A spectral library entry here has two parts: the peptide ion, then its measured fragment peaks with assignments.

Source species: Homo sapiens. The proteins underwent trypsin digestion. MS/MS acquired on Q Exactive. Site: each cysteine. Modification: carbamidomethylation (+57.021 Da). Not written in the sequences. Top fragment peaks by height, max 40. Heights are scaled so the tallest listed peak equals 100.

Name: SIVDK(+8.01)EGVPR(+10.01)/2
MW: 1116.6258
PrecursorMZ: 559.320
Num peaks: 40
84.044 4 immonium E-H2O
85.011 5
86.096 17 immonium L/I
87.055 5
90.095 12
92.017 9
105.066 3
106.032 3
110.071 6
120.081 3
128.107 5
137.116 22
155.127 3
160.043 3
173.129 100 a_2
175.120 3
176.020 4
178.054 5
185.127 6 y_1
201.124 42 b_2
201.143 3
213.088 2
219.150 3
234.132 5
252.143 5 internal DK(+8.01)
264.157 7
266.159 3 internal K(+8.01)E
282.181 12 y_2
343.204 4
352.215 5 y_6 2+
409.728 10 y_7 2+
437.583 3
438.270 22 y_4
459.264 10 y_8 2+
567.313 25 y_5
672.249 2
683.323 2
703.423 18 y_6
818.450 16 y_7
917.518 14 y_8
Confidence: 0.99